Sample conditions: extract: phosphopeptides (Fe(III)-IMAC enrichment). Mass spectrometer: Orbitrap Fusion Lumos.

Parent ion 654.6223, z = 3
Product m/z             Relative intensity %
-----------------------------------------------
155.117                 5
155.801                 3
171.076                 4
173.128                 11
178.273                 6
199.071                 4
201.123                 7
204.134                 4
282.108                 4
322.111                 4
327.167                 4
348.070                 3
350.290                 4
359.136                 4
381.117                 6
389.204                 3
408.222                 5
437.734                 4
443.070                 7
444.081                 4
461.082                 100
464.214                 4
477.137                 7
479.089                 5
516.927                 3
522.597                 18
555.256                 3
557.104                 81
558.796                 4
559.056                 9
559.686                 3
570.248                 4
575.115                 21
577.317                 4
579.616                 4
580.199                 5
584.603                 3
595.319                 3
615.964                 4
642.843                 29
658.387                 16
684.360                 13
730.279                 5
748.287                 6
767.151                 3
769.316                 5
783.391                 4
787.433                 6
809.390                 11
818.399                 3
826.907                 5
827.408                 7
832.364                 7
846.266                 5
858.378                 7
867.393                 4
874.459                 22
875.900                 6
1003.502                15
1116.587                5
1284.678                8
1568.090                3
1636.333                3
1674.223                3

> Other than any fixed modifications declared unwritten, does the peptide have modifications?
Yes, as follows: phosphorylation on S3 and phosphorylation on T5.

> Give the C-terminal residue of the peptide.
K, lysine.

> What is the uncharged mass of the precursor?
1960.845 Da, from (m/z − 1.00728) × 3.

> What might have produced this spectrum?
  LSS[+79.9663]ET[+79.9663]PALESEGPQTKK (95%)

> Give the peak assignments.
173.128 a2
201.123 b2
327.167 int PQT
437.734 y8²⁺
558.796 y10²⁺
575.115 int S[+79.9663]ET[+79.9663]P
580.199 b5-H3PO4
642.843 y12²⁺
658.387 y6
684.360 y13-H3PO4²⁺
748.287 b7-H3PO4
787.433 y7
846.266 b7
874.459 y8
875.900 y16-H3PO4²⁺
1003.502 y9
1116.587 y10
1284.678 y12

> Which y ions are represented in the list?
y6, y7, y8, y9, y10 and y12.